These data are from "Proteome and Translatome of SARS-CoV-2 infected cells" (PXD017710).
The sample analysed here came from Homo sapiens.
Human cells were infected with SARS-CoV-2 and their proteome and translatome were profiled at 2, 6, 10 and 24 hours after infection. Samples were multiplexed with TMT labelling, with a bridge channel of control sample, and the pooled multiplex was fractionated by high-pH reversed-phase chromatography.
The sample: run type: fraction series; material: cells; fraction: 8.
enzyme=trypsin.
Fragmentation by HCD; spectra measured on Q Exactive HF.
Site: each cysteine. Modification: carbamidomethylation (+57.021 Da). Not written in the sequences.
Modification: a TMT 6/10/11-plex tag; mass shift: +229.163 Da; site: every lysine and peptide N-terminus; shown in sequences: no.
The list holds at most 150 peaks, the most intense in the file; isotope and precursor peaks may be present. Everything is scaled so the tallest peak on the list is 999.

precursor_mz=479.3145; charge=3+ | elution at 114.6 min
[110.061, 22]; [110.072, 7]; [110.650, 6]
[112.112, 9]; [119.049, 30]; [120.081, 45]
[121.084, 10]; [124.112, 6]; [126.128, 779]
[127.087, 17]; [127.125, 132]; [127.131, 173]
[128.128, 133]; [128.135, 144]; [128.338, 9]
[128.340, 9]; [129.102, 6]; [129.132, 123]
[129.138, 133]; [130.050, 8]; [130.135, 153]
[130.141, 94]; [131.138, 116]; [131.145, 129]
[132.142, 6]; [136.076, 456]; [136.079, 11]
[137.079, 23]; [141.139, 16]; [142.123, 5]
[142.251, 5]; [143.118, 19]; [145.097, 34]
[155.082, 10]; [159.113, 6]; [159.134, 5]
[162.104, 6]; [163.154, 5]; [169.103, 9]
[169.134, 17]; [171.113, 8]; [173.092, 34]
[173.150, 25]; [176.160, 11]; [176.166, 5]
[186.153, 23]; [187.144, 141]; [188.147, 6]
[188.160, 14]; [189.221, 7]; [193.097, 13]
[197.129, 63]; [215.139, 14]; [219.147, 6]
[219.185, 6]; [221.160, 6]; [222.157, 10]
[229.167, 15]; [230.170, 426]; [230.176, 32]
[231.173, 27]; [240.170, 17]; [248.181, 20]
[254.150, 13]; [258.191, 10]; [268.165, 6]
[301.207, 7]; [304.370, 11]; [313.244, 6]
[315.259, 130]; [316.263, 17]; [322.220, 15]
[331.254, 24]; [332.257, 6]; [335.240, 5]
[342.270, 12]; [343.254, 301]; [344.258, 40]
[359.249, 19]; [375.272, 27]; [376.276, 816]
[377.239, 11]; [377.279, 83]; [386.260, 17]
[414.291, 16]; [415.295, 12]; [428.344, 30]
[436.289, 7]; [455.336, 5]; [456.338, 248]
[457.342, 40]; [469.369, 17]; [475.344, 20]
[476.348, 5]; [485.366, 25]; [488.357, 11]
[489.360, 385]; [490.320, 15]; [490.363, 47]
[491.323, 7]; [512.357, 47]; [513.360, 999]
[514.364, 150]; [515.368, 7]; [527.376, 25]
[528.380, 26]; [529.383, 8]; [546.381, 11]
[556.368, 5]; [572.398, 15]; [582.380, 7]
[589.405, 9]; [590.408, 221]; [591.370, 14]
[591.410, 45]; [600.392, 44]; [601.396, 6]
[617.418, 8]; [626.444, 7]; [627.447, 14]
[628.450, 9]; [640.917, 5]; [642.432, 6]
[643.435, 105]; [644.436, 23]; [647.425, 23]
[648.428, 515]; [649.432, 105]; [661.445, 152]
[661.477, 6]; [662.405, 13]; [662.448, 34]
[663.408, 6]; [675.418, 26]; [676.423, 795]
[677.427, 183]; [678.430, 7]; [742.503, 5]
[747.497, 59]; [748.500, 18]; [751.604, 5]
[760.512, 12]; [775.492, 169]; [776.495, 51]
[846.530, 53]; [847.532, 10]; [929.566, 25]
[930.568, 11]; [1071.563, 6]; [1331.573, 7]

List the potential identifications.
LLGYVATLK - 0.99

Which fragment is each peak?
376.276 is y1; 489.360 is y2; 590.408 is y3; 661.445 is y4; 760.512 is y5; 343.254 is b1; 456.338 is b2; 513.360 is b3; 676.423 is b4; 775.492 is b5; 846.530 is b6; 359.249 is y1-NH3; 572.398 is y3-H2O; 643.435 is y4-H2O; 322.220 is y4-H2O++; 742.503 is y5-H2O; 929.566 is b7-H2O; 315.259 is a1; 428.344 is a2; 485.366 is a3; 648.428 is a4; 747.497 is a5; 143.118 is LG-CO internal; 145.097 is AT-CO internal; 155.082 is AT-H2O internal; 171.113 is LG internal; 173.092 is AT internal; 187.144 is TL-CO internal; 197.129 is TL-H2O internal; 215.139 is TL internal; 136.076 is Y immonium; 230.170 is intact tag; 126.128 is reporter; 127.125 is reporter; 127.131 is reporter; 128.128 is reporter; 128.135 is reporter; 129.132 is reporter; 129.138 is reporter; 130.135 is reporter; 130.141 is reporter; 131.138 is reporter; 131.145 is reporter; 132.142 is reporter M+1; 137.079 is Y immonium M+1; 188.147 is TL-CO internal M+1; 231.173 is intact tag M+1; 316.263 is a1 M+1; 344.258 is b1 M+1; 377.279 is y1 M+1; 457.342 is b2 M+1; 490.363 is y2 M+1; 514.364 is b3 M+1; 515.368 is b3 M+2; 591.410 is y3 M+1; 644.436 is y4-H2O M+1; 649.432 is a4 M+1; 662.448 is y4 M+1; 677.427 is b4 M+1; 678.430 is b4 M+2; 748.500 is a5 M+1; 776.495 is b5 M+1; 847.532 is b6 M+1; 930.568 is b7-H2O M+1

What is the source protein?
Cold shock domain-containing protein E1 (CSDE1, O75534), residues 519 to 527.

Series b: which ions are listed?
b1, b2, b3, b4, b5 and b6.